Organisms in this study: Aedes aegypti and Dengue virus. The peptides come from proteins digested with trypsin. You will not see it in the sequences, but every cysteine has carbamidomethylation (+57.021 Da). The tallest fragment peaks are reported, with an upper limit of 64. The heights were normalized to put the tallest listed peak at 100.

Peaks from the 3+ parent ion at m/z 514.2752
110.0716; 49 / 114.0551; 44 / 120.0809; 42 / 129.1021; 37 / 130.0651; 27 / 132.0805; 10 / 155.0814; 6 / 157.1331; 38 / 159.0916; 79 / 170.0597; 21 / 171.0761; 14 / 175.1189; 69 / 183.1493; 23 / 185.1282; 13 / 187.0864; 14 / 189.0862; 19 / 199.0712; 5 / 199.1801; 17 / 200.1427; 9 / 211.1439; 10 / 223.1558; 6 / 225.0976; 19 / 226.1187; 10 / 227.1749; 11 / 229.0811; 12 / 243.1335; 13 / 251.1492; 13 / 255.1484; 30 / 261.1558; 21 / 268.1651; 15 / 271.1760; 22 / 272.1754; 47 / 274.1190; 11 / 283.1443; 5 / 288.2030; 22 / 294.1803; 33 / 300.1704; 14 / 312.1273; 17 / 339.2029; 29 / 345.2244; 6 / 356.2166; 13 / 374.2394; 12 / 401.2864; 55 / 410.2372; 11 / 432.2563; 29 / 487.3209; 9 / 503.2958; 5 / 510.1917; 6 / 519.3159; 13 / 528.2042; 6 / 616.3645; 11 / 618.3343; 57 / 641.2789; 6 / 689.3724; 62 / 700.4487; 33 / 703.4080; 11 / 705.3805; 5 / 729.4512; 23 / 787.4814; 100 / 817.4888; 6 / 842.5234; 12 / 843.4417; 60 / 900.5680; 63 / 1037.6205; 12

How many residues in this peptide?
Residue count: 13.

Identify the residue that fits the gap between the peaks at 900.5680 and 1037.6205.
The observed gap, 137.0525, agrees with the residue mass of histidine (H), 137.0589.

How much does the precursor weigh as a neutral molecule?
1539.804 Da = 3 × (m/z − 1.00728).

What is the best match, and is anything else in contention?
[Acetyl]-ADTSSHLSWLIIR
Confidence: high, 99%

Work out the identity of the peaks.
y6: 787.4814
W immonium: 159.0916
y1: 175.1189
y7: 900.5680
y3: 401.2864
H immonium: 110.0716
b1: 114.0551
y5: 700.4487
y2: 288.2030
y2-NH3: 271.1760
b6-H2O²⁺: 312.1273
y8²⁺: 519.3159
b2: 229.0811
y8: 1037.6205
y12-H2O²⁺: 705.3805

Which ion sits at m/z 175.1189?
Peak at m/z 175.1189, assigned y1: the last residue (R), charge 1+.

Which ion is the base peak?
The ion y6 accounts for m/z 787.4814: the last 6 residues (SWLIIR), charge 1+.

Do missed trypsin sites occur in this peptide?
Missed sites: 0.